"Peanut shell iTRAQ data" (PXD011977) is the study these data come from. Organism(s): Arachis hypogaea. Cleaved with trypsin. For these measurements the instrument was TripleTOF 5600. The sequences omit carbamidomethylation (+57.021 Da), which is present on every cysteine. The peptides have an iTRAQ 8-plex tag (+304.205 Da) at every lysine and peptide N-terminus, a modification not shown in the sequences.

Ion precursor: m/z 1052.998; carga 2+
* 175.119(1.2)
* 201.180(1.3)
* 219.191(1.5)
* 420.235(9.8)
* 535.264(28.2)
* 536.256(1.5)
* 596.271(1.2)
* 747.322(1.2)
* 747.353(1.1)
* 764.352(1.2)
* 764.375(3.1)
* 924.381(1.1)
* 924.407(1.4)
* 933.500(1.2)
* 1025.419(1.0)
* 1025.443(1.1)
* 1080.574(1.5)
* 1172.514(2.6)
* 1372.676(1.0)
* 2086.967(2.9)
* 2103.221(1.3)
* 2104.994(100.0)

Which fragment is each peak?
  175.12 y1 +R
  596.27 y5
  764.38 y7 +PA
  924.41 y8 +C
  1025.44 y9 +T
  1172.51 y10 +F
  420.24 b1 +D
  535.26 b2 +D
  933.50 b6
  747.35 y7-NH3
  2104.99 parent

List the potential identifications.
DDPTSLFTCPAGSNYR [0.99]

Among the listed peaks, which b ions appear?
b1, b2 and b6.

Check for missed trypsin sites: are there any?
None were missed.